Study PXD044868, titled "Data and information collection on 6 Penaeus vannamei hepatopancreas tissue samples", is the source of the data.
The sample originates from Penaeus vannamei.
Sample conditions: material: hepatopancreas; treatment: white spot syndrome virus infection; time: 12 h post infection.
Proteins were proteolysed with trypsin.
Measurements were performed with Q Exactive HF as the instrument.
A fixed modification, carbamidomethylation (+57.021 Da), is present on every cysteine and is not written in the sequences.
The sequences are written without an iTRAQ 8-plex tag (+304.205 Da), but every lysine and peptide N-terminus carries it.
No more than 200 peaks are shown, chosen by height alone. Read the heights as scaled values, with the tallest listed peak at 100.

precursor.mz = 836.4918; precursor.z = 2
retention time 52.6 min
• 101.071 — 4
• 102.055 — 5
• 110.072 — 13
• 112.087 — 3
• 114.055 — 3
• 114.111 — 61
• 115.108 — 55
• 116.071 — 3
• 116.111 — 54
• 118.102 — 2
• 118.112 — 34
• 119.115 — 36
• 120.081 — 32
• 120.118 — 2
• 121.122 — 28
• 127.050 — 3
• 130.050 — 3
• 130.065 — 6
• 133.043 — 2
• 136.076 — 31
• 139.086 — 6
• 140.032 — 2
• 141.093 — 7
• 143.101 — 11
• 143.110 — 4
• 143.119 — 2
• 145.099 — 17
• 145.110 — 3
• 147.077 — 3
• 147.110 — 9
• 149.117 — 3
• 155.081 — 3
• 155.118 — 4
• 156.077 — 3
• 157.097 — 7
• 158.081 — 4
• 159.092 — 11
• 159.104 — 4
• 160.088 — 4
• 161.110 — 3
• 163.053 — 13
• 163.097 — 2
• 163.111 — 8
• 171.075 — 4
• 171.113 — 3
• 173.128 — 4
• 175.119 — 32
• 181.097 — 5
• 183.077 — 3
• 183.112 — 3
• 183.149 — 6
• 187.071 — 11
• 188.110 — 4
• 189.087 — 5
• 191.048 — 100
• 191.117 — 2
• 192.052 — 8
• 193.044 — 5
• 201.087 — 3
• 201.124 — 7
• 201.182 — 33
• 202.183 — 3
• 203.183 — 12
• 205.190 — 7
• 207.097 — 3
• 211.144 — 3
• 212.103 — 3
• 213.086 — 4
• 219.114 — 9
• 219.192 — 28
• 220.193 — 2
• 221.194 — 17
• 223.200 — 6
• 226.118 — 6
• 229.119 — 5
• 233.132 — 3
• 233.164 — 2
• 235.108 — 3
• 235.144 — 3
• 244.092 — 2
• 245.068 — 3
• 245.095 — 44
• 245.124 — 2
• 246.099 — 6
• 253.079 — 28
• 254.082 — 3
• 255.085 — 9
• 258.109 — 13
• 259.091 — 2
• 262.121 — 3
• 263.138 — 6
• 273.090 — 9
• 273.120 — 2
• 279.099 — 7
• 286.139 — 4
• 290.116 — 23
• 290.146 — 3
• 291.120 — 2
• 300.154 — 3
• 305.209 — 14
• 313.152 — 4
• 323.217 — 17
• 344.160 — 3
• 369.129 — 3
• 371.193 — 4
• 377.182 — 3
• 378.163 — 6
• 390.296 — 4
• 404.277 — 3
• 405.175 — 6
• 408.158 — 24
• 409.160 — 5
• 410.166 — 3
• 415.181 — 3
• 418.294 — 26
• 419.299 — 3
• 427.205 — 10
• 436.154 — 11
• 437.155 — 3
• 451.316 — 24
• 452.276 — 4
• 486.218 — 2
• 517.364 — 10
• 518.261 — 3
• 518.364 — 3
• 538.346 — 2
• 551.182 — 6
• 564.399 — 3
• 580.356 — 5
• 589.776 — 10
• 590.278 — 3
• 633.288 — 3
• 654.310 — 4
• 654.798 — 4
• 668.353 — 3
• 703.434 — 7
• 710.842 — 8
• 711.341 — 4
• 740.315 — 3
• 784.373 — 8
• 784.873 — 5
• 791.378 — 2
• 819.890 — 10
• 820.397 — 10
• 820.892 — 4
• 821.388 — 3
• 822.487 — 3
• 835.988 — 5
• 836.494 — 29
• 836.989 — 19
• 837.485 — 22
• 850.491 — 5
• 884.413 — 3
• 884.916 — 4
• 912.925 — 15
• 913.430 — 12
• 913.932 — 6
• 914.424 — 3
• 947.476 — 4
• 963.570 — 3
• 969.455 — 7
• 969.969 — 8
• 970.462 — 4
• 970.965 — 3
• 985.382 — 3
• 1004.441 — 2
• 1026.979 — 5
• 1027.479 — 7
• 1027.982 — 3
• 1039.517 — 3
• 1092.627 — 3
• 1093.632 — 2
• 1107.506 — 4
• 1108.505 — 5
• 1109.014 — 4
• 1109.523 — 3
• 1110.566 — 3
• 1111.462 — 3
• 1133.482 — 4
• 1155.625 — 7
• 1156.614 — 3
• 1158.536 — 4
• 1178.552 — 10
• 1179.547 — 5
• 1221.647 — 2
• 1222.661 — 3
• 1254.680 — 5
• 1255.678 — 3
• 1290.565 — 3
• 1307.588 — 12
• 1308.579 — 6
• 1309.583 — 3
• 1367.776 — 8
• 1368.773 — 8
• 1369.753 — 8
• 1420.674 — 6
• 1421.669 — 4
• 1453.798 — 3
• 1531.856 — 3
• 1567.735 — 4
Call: LVGEFLEEK
Estimated probability: 0.90
Mods: only the fixed ones
Mass error: -0.8 ppm
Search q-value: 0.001
Source protein: Lysine--tRNA ligase (C7M84_017524, A0A3R7QE51)
Residues: 460-468
Species: Penaeus vannamei
Order taken from the database: G3-E4
Fragment annotation: 451.316 (y1) | 580.356 (y2) | 822.487 (y4) | 1155.625 (y7) | 1254.680 (y8) | 418.294 (b1) | 517.364 (b2) | 703.434 (b4) | 850.491 (b5) | 963.570 (b6) | 1092.627 (b7) | 1221.647 (b8) | 390.296 (a1) | 102.055 (immonium E) | 305.209 (cleaved tag) | 114.111 (reporter ion) | 115.108 (reporter ion) | 116.111 (reporter ion) | 118.102 (reporter ion) | 118.112 (reporter ion) | 119.115 (reporter ion) | 120.118 (reporter ion) | 121.122 (reporter ion) | 419.299 (b1 isotope) | 518.364 (b2 isotope) | 1093.632 (b7 isotope) | 1222.661 (b8 isotope) | 1255.678 (y8 isotope)